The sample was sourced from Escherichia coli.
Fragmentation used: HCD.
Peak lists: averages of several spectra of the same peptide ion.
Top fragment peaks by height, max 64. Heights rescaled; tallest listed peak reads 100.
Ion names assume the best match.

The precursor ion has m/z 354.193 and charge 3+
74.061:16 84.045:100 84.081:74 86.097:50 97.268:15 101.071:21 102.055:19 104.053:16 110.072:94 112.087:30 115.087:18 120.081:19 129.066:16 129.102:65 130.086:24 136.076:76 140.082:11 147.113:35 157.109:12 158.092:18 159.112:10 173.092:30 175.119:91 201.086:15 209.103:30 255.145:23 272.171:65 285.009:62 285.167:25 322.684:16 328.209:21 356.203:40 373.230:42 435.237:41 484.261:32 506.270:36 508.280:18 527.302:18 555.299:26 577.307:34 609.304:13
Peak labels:
y1	175.119
y2	272.171
y3	435.237
y4	506.270
y5	577.307
b2	285.167
b3	356.203
b4	484.261
b5	555.299
y1-18	157.109
y1-17	158.092
y2-17	255.145
b6-17	609.304
a3	328.209
a5	527.302
imm(Q-17)	84.045
imm(Q)	101.071
imm(R-17)	112.087
imm(Y)	136.076
Candidates:
1) RQAQAAYPR (confident)
Calculated mass: 1059.5574 Da; Explained intensity: 51%; Source protein: N-acetylmuramoyl-L-alanine amidase AmiD (amiD, P75820); Protein's organism: Escherichia coli; Order not shown by the fragments: R1-Q2